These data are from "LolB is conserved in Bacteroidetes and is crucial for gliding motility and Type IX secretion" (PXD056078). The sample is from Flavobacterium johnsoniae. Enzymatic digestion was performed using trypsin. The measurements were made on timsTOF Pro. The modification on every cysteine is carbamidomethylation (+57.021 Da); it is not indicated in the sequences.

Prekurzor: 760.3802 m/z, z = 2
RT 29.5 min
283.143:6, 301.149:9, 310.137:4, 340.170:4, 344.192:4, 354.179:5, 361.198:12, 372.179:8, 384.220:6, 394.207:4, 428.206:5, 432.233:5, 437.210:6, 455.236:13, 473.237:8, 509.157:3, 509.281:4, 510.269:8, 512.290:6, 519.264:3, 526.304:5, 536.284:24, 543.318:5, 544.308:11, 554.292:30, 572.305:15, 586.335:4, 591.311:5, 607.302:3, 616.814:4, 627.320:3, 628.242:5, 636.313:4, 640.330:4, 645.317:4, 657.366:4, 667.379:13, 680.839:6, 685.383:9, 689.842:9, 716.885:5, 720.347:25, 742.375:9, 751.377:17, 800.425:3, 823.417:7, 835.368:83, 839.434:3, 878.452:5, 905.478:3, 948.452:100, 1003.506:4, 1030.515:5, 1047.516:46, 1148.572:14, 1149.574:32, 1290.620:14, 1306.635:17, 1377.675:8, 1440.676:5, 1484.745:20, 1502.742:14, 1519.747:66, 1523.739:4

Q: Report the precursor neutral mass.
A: 1518.746 Da. Working: subtract the proton mass 1.00728 from the m/z, then multiply by 2.

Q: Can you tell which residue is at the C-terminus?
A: Arginine, R.

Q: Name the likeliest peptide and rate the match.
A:
- AAAGTTVIDNSSAWR (99%)

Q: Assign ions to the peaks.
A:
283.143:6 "unknown", 301.149:9 "internal-AAGT", 310.137:4 "unknown", 340.170:4 "unknown", 344.192:4 "unknown", 354.179:5 "b5-H2O", 361.198:12 "y2", 372.179:8 "unknown", 384.220:6 "unknown", 394.207:4 "unknown", 428.206:5 "unknown", 432.233:5 "y3", 437.210:6 "unknown", 455.236:13 "unknown", 473.237:8 "b6", 509.157:3 "unknown", 509.281:4 "unknown", 510.269:8 "unknown", 512.290:6 "unknown", 519.264:3 "y4", 526.304:5 "unknown", 536.284:24 "unknown", 543.318:5 "unknown", 544.308:11 "a7", 554.292:30 "b7-H2O", 572.305:15 "b7", 586.335:4 "unknown", 591.311:5 "unknown", 607.302:3 "unknown", 616.814:4 "unknown", 627.320:3 "unknown", 628.242:5 "unknown", 636.313:4 "unknown", 640.330:4 "unknown", 645.317:4 "y12-NH3 2+", 657.366:4 "unknown", 667.379:13 "b8-H2O", 680.839:6 "y13-NH3 2+", 685.383:9 "b8", 689.842:9 "unknown", 716.885:5 "unknown", 720.347:25 "y6", 742.375:9 "unknown", 751.377:17 "precursor-H2O 2+", 800.425:3 "b9", 823.417:7 "unknown", 835.368:83 "y7", 839.434:3 "unknown", 878.452:5 "unknown", 905.478:3 "unknown", 948.452:100 "y8", 1003.506:4 "unknown", 1030.515:5 "y9-NH3", 1047.516:46 "y9", 1148.572:14 "y10", 1149.574:32 "unknown", 1290.620:14 "unknown", 1306.635:17 "y12", 1377.675:8 "y13", 1440.676:5 "unknown", 1484.745:20 "unknown", 1502.742:14 "unknown", 1519.747:66 "precursor", 1523.739:4 "unknown"

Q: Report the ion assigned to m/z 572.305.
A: Identity of m/z 572.305: b7 - the first 7 residues (AAAGTTV), charge 1+.

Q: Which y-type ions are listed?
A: y2, y3, y4, y6, y7, y8, y9, y10, y12 and y13.

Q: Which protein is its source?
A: Aspartate-semialdehyde dehydrogenase (asd, A0A1J7BVL8), residues 83 to 97.